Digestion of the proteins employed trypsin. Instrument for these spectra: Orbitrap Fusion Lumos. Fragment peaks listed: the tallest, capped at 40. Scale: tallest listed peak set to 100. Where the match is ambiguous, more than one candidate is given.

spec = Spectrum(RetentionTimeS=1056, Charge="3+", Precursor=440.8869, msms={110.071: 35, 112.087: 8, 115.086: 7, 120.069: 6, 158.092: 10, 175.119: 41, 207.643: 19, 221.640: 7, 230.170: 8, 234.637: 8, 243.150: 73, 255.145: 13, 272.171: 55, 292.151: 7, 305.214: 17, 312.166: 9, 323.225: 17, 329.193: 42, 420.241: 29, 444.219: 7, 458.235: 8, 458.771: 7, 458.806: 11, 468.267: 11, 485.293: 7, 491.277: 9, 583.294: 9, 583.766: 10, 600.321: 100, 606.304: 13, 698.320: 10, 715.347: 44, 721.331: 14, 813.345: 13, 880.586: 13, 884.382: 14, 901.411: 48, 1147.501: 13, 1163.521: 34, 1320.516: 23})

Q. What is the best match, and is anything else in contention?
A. (tmtpro)-N(deam)ADDDRGPR (prob. 0.99)

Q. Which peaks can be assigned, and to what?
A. 175.119 y1+ +R, 272.171 y2+ +P, 329.193 y3+ +G, 485.293 y4+ +R, 243.150 y4++, 600.321 y5+ +D, 715.347 y6+ +D, 901.411 y8+ +AD, 420.241 b1+ +(tmtpro)-N(deam), 491.277 b2+ +A, 606.304 b3+ +D, 721.331 b4+ +D, 158.092 y1-NH3+, 255.145 y2-NH3+, 312.166 y3-NH3+, 468.267 y4-NH3+, 234.637 y4-NH3++, 583.294 y5-NH3+, 292.151 y5-NH3++, 698.320 y6-NH3+, 813.345 y7-NH3+, 884.382 y8-NH3+, 112.087 imm(R-NH3), 305.214 tag ion

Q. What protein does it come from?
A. Eukaryotic translation initiation factor 3 subunit A (Eif3a, P23116), residues 1062 to 1070.

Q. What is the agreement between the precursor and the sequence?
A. The theoretical value, m/z 440.8870, yields a relative error of -0.1 ppm.

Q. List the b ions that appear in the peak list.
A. b1, b2, b3 and b4.